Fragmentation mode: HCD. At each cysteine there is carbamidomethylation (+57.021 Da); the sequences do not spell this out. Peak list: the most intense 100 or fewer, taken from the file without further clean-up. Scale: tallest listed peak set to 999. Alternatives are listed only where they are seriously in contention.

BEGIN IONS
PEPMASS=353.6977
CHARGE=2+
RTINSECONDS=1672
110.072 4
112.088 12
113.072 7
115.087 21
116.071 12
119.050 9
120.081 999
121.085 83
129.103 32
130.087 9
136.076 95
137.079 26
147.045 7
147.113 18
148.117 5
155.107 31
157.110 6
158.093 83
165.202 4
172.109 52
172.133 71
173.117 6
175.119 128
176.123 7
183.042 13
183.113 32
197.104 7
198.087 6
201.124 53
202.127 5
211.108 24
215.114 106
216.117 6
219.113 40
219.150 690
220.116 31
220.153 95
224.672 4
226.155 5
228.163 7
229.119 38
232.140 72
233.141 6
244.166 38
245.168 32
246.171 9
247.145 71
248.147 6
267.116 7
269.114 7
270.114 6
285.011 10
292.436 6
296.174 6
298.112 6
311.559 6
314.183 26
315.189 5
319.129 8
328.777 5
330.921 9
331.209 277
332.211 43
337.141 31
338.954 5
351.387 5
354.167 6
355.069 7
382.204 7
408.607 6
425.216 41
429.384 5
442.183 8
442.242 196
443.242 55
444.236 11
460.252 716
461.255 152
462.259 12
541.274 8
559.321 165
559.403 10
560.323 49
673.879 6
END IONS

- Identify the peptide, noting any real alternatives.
  FVEVGR
Posterior probability: 0.99

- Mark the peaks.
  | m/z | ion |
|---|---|
| 112.088 | R-NH3 immonium |
| 120.081 | F immonium |
| 121.085 | F immonium isotope |
| 157.110 | y1-H2O+ |
| 158.093 | y1-NH3+ |
| 175.119 | y1+ |
| 176.123 | y1+ isotope |
| 201.124 | internal VE-CO |
| 202.127 | internal VE-CO isotope |
| 211.108 | internal VE-H2O |
| 215.114 | y2-NH3+ |
| 216.117 | y2-NH3+ isotope |
| 219.150 | a2+ |
| 220.153 | a2+ isotope |
| 229.119 | internal VE |
| 232.140 | y2+ |
| 233.141 | y2+ isotope |
| 247.145 | b2+ |
| 248.147 | b2+ isotope |
| 314.183 | y3-NH3+ |
| 315.189 | y3-NH3+ isotope |
| 331.209 | y3+ |
| 332.211 | y3+ isotope |
| 442.242 | y4-H2O+ |
| 443.242 | y4-H2O+ isotope |
| 460.252 | y4+ |
| 461.255 | y4+ isotope |
| 462.259 | y4+ 2nd isotope |
| 559.321 | y5+ |
| 560.323 | y5+ isotope |

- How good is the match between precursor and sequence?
  The expected m/z is 353.6978, making the error -0.2 ppm.

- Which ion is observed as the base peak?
  Peak m/z 120.081 -> F immonium: the immonium ion of phenylalanine.

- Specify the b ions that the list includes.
  b2.

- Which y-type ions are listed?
  y1, y2, y3, y4 and y5.